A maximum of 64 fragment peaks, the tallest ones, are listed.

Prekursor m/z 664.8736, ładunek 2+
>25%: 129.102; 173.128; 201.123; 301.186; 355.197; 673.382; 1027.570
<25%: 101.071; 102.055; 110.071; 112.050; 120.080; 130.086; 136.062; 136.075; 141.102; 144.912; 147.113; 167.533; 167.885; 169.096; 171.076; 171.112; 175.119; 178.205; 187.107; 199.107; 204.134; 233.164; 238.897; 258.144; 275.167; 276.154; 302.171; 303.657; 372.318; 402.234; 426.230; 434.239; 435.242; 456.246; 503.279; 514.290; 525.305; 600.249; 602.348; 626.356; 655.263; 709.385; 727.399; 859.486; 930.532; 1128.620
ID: TVTPAK[+58.0055]AVTTPGK
Certainty: fair, 75%
Measured neutral mass: 1327.733 Da
Assigned peaks:
y1-H2O	129.102
y1-NH3	130.086
internal PA-CO	141.102
y1	147.113
internal PA	169.096
internal AV	171.112
a2	173.128
y2-NH3	187.107
internal TP	199.107
b2	201.123
y2	204.134
internal AK[+58.0055]	258.144
y3	301.186
b3	302.171
b7-H2O^2	355.197
y4	402.234
internal TPAK[+58.0055]	456.246
y5	503.279
y10^2	514.290
internal PAK[+58.0055]AV	525.305
y6	602.348
y7	673.382
b7-H2O	709.385
b7	727.399
y8	859.486
y9	930.532
y10	1027.570
y11	1128.620

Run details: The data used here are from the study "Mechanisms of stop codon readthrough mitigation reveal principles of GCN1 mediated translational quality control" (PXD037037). The study covers Caenorhabditis elegans and Homo sapiens. The peptides come from proteins digested with trypsin. MS/MS on Q Exactive HF, fragmentation by HCD.